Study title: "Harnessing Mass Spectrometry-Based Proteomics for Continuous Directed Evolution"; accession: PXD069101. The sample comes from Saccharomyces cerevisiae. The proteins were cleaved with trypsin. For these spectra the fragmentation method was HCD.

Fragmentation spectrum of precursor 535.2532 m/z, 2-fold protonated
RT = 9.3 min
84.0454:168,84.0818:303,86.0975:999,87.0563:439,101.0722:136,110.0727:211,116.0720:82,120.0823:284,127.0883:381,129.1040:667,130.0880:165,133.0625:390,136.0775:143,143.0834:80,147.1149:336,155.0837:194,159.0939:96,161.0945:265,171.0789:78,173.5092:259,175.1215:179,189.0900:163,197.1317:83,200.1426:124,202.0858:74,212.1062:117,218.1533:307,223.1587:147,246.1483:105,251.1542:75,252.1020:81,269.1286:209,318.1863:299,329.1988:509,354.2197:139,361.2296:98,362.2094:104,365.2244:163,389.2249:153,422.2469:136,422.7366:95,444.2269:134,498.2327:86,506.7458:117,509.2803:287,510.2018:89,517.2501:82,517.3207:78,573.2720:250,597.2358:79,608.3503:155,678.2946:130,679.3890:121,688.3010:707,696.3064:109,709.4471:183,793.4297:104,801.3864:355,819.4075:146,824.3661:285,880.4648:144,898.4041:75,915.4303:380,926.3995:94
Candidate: GPNLDEDGPR
Assignment confidence: very strong, 99%
Alternative assignments: none
Chemical formula: C43H68N14O18
Monoisotopic mass: 1068.4836 Da
Error: +7.7 ppm
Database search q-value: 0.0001
Source protein: Purine nucleoside phosphorylase (PNP1, Q05788)
Location: 167-176
Stretches of unproven order: G8-P9
What each peak is:
84.0454  imm E-H2O
86.0975  imm L/I
87.0563  imm N
127.0883  a2
155.0837  b2
175.1215  y1
252.1020  b3-NH3
269.1286  b3
329.1988  y3
444.2269  y4
498.2327  y9-NH3²⁺
506.7458  y9²⁺
573.2720  y5
688.3010  y6
801.3864  y7
898.4041  y8-NH3
915.4303  y8